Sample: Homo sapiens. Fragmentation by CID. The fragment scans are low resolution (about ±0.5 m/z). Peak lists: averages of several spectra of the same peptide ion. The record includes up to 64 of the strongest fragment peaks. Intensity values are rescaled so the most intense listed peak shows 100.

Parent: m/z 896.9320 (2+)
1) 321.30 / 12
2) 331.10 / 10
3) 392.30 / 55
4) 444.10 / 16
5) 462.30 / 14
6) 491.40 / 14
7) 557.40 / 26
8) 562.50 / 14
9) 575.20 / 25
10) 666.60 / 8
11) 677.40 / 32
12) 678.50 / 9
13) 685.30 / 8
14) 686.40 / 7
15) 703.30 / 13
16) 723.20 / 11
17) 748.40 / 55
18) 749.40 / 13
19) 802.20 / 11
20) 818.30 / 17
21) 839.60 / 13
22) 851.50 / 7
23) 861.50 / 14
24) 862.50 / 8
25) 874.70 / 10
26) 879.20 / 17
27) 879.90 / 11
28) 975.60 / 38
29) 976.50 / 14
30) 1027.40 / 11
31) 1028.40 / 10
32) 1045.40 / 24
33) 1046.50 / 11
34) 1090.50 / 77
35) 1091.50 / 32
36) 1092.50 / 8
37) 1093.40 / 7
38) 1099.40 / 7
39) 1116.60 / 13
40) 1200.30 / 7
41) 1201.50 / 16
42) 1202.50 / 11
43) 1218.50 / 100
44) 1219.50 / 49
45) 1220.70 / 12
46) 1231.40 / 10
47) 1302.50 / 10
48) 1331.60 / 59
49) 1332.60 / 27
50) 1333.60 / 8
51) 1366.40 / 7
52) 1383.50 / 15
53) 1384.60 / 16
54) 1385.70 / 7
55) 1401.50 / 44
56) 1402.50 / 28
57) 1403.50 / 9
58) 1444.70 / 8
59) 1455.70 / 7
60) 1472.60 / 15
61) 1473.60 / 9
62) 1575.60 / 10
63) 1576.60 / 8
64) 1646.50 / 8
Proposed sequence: SCSALLQDNIADAVACAK
Certainty: 0.99
Modified residues: none
Chemical formula: C73H125N21O27S2
Bonds covered: 15 of 17
Order not shown by the fragments: S1-C2, S3-A4
Assigned peaks:
321.30  y3
392.30  y4
491.40  y5
562.50  y6
677.40  y7
748.40  y8
861.50  y9
975.60  y10
1090.50  y11
1218.50  y12
1331.60  y13
666.60  y13²⁺
723.20  y14²⁺
802.20  y16²⁺
462.30  b5
575.20  b6
703.30  b7
818.30  b8
1045.40  b10
1116.60  b11
1231.40  b12
1302.50  b13
1401.50  b14
1472.60  b15
1575.60  b16
1646.50  b17
1200.30  y12-H2O
1201.50  y12-NH3
331.10  b4-H2O
444.10  b5-H2O
557.40  b6-H2O
685.30  b7-H2O
1027.40  b10-H2O
1099.40  b11-NH3
1383.50  b14-H2O
1384.60  b14-NH3
1455.70  b15-NH3
678.50  y7 13C
749.40  y8 13C
862.50  y9 13C
976.50  y10 13C
1046.50  b10 13C
1091.50  y11 13C
1202.50  y12-NH3 13C
1219.50  y12 13C
1332.60  y13 13C
1385.70  b14-NH3 13C
1402.50  b14 13C
1473.60  b15 13C
1576.60  b16 13C